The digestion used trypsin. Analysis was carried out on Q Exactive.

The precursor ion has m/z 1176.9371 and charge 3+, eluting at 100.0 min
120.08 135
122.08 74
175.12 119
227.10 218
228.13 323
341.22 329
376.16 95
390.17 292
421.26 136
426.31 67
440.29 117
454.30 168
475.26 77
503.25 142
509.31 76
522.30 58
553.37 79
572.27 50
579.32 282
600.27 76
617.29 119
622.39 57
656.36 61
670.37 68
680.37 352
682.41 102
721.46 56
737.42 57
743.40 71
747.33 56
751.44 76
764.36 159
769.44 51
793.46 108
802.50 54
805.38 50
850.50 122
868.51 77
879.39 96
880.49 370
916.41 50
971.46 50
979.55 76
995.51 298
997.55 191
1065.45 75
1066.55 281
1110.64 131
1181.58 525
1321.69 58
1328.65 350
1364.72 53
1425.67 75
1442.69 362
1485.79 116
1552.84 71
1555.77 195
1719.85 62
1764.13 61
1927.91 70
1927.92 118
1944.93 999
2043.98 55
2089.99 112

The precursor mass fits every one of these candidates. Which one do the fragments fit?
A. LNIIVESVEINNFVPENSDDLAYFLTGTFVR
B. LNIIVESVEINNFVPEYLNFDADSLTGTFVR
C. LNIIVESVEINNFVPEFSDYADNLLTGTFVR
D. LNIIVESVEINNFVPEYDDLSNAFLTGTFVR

Option B: LNIIVESVEINNFVPEYLNFDADSLTGTFVR. Matched fragment ions of the b and y series: 18 for A, 24 for B, 18 for C and 19 for D.

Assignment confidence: almost certain
Matched peaks: 1944.93: y17 | 1181.58: y11 | 880.49: y8 | 1442.69: y13 | 680.37: y6 | 1328.65: y12 | 341.22: b3 | 228.13: b2 | 995.51: y9 | 390.17: PEY internal | 579.32: y5 | 1066.55: y10 | 227.10: PE internal | 1555.77: y14 | 997.55: b9 | 454.30: b4 | 764.36: PEYLNF internal | 503.25: PEYL internal | 421.26: y3 | 120.08: imm F | 1110.64: b10 | 850.50: b8-H2O | 617.29: PEYLN internal | 175.12: y1 | 440.29: NIIV internal | 1485.79: b13 | 793.46: y7 | 682.41: b6 | 376.16: NNF internal | 553.37: b5 | 868.51: b8 | 751.44: b7-H2O | 979.55: b9-H2O | 1425.67: y13-NH3 | 1927.91: y17-NH3 | 426.31: a4 | 522.30: y4 | 1321.69: b12-NH3 | 769.44: b7